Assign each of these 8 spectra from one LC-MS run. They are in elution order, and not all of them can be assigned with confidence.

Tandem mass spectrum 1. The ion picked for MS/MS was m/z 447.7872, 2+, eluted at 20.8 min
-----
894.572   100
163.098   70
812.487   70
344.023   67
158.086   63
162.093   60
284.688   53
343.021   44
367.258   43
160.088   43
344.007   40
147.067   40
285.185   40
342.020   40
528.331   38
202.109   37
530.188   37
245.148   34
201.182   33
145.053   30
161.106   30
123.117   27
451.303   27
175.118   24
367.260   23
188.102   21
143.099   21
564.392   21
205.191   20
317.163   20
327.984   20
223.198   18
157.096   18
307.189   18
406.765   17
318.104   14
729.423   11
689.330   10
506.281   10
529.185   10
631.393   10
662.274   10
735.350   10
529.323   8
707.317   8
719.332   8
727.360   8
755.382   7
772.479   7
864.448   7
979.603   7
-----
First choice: no confident match
Neutral mass: 893.560 Da

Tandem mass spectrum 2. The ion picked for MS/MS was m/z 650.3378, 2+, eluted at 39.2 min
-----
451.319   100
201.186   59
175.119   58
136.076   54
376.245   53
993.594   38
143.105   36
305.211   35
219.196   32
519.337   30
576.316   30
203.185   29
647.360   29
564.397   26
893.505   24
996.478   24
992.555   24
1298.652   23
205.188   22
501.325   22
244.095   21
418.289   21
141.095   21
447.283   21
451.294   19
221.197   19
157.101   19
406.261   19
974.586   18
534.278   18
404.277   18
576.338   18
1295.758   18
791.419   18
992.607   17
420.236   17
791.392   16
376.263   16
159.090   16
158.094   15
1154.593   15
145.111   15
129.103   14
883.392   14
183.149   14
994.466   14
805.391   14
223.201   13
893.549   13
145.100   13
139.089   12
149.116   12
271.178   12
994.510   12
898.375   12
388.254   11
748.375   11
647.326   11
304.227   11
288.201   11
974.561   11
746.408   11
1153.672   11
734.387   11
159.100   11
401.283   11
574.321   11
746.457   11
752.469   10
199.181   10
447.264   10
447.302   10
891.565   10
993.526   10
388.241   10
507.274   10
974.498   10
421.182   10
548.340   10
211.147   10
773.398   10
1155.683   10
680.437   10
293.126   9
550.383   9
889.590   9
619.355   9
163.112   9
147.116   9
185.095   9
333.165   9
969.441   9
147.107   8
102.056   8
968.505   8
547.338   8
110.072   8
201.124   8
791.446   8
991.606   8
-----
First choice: unknown
Neutral mass: 1298.661 Da

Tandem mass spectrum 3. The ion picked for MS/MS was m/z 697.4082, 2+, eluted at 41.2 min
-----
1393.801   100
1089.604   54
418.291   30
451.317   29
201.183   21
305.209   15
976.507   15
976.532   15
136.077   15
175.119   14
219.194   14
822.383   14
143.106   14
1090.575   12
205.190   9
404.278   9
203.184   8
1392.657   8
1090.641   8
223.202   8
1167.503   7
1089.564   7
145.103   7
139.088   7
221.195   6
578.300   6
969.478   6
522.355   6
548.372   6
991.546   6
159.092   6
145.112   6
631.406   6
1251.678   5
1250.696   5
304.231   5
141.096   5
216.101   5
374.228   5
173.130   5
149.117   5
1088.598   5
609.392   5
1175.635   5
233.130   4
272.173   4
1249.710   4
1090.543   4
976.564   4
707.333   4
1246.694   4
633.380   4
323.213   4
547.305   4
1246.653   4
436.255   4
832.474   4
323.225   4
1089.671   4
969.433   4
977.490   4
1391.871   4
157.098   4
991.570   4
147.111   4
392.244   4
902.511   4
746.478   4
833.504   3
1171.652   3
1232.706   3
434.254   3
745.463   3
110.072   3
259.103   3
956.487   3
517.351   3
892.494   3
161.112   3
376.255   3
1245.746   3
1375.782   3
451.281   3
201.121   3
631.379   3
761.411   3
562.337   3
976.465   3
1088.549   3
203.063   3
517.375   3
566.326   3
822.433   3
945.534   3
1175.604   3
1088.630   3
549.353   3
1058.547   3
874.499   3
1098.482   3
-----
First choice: (itraq8)-LGSALSWSIR, 60%; else something else, 40%
Neutral mass: 1392.802 Da
Peak assignments: 159.092 = imm(W); 175.119 = y(1); 418.291 = b(1); 633.380 = b(4); 746.478 = b(5); 832.474 = y(7); 833.504 = b(6); 976.532 = y(9); 1088.598 = b(8)-H2O

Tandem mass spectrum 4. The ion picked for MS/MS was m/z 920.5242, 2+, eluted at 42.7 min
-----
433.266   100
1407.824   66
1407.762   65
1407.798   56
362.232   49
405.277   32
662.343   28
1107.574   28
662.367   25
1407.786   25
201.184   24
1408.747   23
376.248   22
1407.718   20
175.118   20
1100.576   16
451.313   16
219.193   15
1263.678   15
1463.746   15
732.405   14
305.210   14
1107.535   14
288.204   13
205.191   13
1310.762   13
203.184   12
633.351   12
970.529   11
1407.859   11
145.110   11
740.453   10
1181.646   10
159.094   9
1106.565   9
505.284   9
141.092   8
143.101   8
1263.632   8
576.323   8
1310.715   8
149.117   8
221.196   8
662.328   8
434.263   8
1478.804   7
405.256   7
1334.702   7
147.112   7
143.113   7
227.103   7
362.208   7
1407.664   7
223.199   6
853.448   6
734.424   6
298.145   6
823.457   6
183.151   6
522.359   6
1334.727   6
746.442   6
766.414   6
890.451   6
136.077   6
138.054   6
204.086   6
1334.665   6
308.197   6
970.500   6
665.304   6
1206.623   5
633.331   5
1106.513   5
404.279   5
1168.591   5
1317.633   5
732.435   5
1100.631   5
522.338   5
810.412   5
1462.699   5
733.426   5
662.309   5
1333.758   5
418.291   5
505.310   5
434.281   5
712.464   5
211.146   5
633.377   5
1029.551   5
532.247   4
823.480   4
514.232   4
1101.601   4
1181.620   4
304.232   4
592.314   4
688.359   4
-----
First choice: (itraq8)-GAPPLPLLDASSELR, 90%
Chemical formula: C75[13C]7H138N21[15N]O25
Backbone bonds with an ion: 8 of 14
Taxon: Felis catus
Neutral mass: 1839.034 Da
Peak assignments: 175.118 = y(1); 288.204 = y(2); 305.210 = cleaved tag; 308.197 = internal-PPL; 362.232 = b(1); 405.277 = a(2); 433.266 = b(2); 662.343 = y(6); 712.464 = a(5); 740.453 = b(5); 890.451 = y(8); 1100.576 = y(10); 1310.715 = y(12); 1407.786 = y(13); 1478.804 = y(14)

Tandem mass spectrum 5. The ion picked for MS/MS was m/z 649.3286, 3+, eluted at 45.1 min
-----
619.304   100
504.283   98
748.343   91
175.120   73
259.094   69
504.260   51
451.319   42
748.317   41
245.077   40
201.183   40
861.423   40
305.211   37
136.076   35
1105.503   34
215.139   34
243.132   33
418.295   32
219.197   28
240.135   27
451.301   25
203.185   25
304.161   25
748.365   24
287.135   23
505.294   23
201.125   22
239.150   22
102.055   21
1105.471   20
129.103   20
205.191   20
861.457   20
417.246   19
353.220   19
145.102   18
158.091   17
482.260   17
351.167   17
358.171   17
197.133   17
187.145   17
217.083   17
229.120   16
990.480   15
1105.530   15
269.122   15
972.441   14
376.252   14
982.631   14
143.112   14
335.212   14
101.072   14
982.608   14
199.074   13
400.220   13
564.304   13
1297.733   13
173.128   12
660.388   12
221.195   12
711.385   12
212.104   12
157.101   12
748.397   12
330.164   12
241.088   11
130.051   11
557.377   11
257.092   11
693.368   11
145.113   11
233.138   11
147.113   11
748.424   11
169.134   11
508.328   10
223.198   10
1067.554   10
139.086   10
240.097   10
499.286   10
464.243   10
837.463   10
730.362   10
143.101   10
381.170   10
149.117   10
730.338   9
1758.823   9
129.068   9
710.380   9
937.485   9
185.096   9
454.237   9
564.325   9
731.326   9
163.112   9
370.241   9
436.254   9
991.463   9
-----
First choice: no peptide assigned
Neutral mass: 1944.964 Da

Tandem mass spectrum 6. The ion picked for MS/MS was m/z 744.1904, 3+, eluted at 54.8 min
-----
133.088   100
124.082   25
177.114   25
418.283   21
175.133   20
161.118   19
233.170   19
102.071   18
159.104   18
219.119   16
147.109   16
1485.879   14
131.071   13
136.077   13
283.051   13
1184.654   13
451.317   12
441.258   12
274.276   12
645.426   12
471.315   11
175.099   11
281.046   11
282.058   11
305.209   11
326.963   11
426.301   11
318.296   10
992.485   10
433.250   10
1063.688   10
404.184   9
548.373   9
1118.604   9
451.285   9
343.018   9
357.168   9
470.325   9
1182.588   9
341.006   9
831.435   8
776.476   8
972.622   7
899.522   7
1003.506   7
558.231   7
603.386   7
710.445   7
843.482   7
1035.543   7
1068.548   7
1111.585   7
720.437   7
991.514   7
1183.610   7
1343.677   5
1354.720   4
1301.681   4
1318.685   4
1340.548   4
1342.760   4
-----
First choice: unknown
Neutral mass: 2229.549 Da

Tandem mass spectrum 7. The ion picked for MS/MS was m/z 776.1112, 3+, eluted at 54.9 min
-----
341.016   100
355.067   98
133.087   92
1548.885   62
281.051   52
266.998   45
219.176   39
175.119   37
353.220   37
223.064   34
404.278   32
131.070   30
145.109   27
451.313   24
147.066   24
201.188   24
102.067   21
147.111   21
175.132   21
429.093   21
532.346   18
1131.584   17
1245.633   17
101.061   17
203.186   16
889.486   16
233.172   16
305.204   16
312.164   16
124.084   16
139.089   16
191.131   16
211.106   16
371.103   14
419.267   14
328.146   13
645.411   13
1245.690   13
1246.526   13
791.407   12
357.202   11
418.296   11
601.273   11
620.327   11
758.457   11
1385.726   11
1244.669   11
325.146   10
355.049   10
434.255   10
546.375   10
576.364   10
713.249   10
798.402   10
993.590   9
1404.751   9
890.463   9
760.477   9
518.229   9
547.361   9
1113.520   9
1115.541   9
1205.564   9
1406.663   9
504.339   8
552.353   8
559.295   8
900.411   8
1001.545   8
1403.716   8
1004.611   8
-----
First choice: no peptide assigned
Neutral mass: 2325.312 Da

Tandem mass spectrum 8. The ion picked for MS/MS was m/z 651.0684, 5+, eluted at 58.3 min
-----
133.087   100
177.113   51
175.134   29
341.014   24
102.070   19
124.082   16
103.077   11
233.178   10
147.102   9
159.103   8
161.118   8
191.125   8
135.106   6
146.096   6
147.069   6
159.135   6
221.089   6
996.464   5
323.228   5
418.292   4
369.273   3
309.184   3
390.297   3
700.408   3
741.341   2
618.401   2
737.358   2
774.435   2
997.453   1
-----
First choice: unassigned
Neutral mass: 3250.306 Da

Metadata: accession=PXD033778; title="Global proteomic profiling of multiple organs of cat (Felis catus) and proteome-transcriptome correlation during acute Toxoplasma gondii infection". The sample originates from Felis catus. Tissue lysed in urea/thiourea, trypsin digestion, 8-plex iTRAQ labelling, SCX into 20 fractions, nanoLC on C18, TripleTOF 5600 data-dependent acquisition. Sample conditions: time: 7 days post-infection. The digestion used trypsin. Instrument used: TripleTOF 5600.